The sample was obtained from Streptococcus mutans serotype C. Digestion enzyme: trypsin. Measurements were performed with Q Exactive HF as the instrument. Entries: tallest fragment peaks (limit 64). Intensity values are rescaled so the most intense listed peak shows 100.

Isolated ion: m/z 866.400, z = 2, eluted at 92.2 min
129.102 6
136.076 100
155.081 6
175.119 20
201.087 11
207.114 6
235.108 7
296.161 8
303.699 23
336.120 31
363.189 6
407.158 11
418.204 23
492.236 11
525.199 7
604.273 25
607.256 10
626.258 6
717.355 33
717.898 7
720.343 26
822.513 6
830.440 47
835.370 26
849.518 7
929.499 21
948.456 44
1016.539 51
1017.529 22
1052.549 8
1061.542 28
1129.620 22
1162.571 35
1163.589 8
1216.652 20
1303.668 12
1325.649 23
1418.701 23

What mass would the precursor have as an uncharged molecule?
By the relation M = (m/z − 1.00728) × 2, M is 1730.785 Da.

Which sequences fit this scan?
GDYAYTILDLDETDK - near certain, 99%

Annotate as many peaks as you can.
m/z 129.102: y1-H2O
m/z 136.076: immonium Y
m/z 207.114: int YA-CO
m/z 235.108: int YA
m/z 336.120: b3
m/z 363.189: y3
m/z 407.158: b4
m/z 492.236: y4
m/z 607.256: y5
m/z 720.343: y6
m/z 835.370: y7
m/z 948.456: y8
m/z 1061.542: y9
m/z 1325.649: y11
Probably co-isolated: EALDSSLSVIIADNER, 2+, precursor 866.44. Ions: y1 175.119, b2 201.087, y3 418.204, y5 604.273, y6 717.355, y7 830.440, y9 1016.539, y10 1129.620, y11 1216.652